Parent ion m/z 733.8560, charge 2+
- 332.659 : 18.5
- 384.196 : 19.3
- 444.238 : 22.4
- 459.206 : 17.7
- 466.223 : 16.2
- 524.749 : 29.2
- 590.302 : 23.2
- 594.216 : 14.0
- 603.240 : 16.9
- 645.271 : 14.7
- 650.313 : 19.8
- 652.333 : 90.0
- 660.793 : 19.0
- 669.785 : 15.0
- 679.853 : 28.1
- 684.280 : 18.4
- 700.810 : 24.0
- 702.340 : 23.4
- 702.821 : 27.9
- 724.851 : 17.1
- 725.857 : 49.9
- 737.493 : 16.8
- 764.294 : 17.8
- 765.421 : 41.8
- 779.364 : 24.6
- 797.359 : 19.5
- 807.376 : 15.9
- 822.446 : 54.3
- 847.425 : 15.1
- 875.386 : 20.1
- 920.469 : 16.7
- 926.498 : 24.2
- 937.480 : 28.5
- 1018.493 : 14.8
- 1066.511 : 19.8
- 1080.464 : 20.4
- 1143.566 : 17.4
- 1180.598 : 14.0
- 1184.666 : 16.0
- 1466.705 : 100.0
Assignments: [(459.206, "internal TLED"), (524.749, "y(10)-H2O++"), (590.302, "y(11)++"), (645.271, "b(5)"), (652.333, "y(6)"), (684.280, "b(6)-H2O"), (724.851, "parent-H2O++"), (765.421, "y(7)"), (797.359, "b(7)-H2O"), (822.446, "y(8)"), (937.480, "y(9)"), (1066.511, "y(10)"), (1466.705, "parent")]
Top candidate: [Carbamidomethyl]-ETLEDGLPVHDGK
Certainty: about even, 50%
Other contenders: E[Carbamidomethyl]TLEDGLPVHDGK (less likely, 15%); something else (less likely, 35%)
Observed mass: 1465.697 Da

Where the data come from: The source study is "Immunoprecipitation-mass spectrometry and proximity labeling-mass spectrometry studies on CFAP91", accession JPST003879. The biological material was derived from Mus musculus. Conditions of this sample: method: nanoLC-MS/MS, timsTOF Pro. The protease here was trypsin.